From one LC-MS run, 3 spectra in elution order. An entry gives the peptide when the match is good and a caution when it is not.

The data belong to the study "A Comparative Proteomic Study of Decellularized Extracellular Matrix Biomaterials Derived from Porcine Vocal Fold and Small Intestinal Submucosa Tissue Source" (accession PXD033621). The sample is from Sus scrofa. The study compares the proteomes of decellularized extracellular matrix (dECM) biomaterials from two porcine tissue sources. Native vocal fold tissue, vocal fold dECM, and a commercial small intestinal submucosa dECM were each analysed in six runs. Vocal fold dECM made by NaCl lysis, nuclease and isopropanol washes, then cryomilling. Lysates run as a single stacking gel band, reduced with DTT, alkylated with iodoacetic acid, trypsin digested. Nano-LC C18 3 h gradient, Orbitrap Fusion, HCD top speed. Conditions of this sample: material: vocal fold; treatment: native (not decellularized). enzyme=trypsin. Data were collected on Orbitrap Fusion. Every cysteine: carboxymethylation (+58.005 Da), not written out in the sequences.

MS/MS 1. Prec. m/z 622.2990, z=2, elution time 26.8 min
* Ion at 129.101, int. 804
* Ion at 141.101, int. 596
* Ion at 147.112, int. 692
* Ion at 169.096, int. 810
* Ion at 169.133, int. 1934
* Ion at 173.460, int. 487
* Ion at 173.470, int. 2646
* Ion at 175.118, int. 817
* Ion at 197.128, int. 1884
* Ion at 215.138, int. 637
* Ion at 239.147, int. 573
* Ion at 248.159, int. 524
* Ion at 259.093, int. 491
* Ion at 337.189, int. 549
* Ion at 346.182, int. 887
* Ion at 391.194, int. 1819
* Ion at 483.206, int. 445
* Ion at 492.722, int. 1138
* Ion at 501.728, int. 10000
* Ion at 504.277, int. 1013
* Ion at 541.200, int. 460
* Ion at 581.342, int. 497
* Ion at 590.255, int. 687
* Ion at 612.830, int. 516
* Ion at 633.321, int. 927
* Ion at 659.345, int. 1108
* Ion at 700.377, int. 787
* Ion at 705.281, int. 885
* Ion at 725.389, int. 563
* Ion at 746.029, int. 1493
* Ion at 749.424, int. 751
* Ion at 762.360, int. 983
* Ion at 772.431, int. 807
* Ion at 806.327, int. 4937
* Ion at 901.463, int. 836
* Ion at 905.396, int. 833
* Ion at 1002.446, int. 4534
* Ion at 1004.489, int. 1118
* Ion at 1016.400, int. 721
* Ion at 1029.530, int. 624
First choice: AGIPVTDEN(+0.98)GNR
Certainty: 95%
Theoretical neutral mass: 1242.5840 Da
Precursor neutral mass: 1242.583 Da
Residues whose order the peaks leave open: A1-I3, E8-N9, G10-N11
Peak identities:
- 175.118: y1
- 346.182: y3
- 590.255: y5
- 705.281: y6
- 806.327: y7
- 905.396: y8
- 1002.446: y9
- 501.728: y9++
- 492.722: y9-H2O++
- 169.133: internal PV-CO
- 197.128: internal PV

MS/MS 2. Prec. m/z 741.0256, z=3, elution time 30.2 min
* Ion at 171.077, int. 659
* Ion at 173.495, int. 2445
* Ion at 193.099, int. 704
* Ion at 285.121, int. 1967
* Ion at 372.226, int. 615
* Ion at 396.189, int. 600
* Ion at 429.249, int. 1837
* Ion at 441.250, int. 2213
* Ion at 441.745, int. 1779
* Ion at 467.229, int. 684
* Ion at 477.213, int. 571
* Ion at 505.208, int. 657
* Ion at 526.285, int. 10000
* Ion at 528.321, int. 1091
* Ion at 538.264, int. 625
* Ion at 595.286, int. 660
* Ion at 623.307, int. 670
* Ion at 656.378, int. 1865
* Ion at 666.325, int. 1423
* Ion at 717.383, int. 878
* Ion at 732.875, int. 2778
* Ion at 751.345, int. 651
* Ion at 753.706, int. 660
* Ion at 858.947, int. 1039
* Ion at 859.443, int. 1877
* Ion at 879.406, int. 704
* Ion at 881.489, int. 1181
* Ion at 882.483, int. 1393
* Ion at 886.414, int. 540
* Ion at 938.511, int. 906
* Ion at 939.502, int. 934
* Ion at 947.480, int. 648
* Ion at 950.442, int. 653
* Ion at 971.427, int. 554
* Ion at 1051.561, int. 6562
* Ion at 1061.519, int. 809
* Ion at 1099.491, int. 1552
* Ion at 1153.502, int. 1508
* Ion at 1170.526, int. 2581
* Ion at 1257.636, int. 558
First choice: GYP(+15.99)GNP(+15.99)GPAGAAGAP(+15.99)GPQGAVGPAGK
Certainty: 35%
Precursor neutral mass: 2220.055 Da
Peak identities:
- 372.226: y4
- 429.249: y5
- 528.321: y6
- 656.378: y8
- 881.489: y10
- 441.250: y10++
- 938.511: y11
- 1051.561: y12
- 526.285: y12++
- 858.947: y21++
- 505.208: b5
- 971.427: b11
- 1099.491: b13
- 1170.526: b14
- 1153.502: b14-NH3
- 193.099: a2
- 477.213: a5
- 171.077: internal P(+15.99)G
- 285.121: internal P(+15.99)GN
- 396.189: internal P(+15.99)GPQ
- 467.229: internal P(+15.99)GPAGA
- 859.443: y21++ 13C

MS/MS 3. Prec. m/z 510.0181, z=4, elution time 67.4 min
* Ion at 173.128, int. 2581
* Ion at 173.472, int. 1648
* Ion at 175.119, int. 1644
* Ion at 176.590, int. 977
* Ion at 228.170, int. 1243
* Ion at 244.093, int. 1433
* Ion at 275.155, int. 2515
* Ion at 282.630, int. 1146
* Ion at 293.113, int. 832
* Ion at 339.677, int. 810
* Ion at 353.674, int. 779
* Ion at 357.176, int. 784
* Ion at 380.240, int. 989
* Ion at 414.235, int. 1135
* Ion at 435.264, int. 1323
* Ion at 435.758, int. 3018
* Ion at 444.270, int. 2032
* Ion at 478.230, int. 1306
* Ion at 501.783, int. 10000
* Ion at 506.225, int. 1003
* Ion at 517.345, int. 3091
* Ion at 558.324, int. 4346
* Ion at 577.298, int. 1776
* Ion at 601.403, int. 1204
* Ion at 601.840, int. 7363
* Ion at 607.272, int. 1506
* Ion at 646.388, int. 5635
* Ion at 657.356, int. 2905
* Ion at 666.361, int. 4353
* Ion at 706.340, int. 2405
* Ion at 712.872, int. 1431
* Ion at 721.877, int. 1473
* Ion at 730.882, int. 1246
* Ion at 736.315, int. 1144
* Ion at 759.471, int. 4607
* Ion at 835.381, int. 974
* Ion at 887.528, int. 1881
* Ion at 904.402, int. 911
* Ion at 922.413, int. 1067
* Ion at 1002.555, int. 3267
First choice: VKN(+0.98)AYEESLDQLETLKR
Certainty: 95%
Theoretical neutral mass: 2036.0426 Da
Precursor neutral mass: 2036.043 Da
Residues whose order the peaks leave open: V1-K2, N3-A4, T14-K16
Peak identities:
- 175.119: y1
- 517.345: y4
- 646.388: y5
- 759.471: y6
- 380.240: y6++
- 887.528: y7
- 444.270: y7++
- 1002.555: y8
- 501.783: y8++
- 558.324: y9++
- 601.840: y10++
- 666.361: y11++
- 730.882: y12++
- 228.170: b2
- 414.235: b4
- 577.298: b5
- 706.340: b6
- 353.674: b6++
- 835.381: b7
- 922.413: b8
- 435.264: y7-H2O++
- 435.758: y7-NH3++
- 657.356: y11-H2O++
- 721.877: y12-H2O++
- 904.402: b8-H2O
- 244.093: internal DQ
- 293.113: internal YE
- 357.176: internal LDQ
- 478.230: internal KN(+0.98)AY